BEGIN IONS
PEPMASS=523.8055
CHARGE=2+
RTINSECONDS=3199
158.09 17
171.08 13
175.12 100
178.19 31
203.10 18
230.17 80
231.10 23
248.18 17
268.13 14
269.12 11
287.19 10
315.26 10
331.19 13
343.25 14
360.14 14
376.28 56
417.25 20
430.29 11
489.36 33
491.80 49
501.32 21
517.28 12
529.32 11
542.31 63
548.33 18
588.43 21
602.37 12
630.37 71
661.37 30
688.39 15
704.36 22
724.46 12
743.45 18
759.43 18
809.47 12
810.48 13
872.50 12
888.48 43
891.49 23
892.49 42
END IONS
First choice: [TMT6plex]-ISAEIER - about even, 50% or [TMT6plex]-LSAEIER - about even, 50%
Peak labels, taking the likeliest candidate: 158.09 (y1-NH3), 175.12 (y1), 230.17 (intact tag), 315.26 (a1), 343.25 (b1), 417.25 (y3), 430.29 (b2), 501.32 (b3), 602.37 (a4), 630.37 (b4), 704.36 (y6), 743.45 (b5), 872.50 (b6)

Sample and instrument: Sample: Homo sapiens. Enzyme: trypsin. Instrument used: Q Exactive. Fragmentation used: HCD.